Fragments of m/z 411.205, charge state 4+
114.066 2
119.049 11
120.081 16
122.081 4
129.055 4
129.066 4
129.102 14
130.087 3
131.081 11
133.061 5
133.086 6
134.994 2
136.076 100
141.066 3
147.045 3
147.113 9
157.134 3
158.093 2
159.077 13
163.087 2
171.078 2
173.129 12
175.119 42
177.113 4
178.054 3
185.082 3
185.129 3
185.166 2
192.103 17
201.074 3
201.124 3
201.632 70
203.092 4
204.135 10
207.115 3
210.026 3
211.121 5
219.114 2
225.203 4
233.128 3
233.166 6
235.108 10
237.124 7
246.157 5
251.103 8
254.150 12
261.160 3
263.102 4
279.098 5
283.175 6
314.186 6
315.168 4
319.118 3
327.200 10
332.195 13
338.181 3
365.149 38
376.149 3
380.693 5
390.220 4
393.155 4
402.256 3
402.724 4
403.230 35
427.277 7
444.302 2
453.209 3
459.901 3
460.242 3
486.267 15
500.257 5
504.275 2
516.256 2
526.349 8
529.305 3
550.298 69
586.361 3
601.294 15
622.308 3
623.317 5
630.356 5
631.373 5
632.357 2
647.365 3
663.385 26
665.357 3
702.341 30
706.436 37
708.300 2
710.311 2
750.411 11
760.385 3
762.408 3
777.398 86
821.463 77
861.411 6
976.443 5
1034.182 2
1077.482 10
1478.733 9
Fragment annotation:
- 175.119: y1 +R
- 402.256: y3 +AR
- 201.632: y3^2+
- 777.398: y6 +PYD
- 459.901: y11^3+
- 1478.733: y12 +T
- 158.093: y1-NH3
- 500.257: y4-NH3
- 380.693: y6-NH3^2+
- 516.256: y8-NH3^2+
- 623.317: y10-NH3^2+
- 237.124: a2
- 376.149: internal-DPY
- 486.267: internal-DTLR
- 136.076: imm Y
Potential peptides:
#1 YTDTLRDPYDARR, probability 90%
PTMs: none
Bond coverage: 5 of 12
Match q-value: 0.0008
Precursor neutral mass: 1640.791 Da

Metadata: Species in the dataset: Chlamydomonas reinhardtii and Saccharomyces cerevisiae. Conditions of this sample: material: cell lysate; medium: full medium with 2% glucose; extract: GFP-Trap co-immunoprecipitation, on-bead tryptic digest. Enzymatic digestion was performed using trypsin. The mass spectrometer used for acquisition was Q Exactive HF. The peak lists were processed by MaxQuant, which moves fragments of known charge to their 1+ m/z.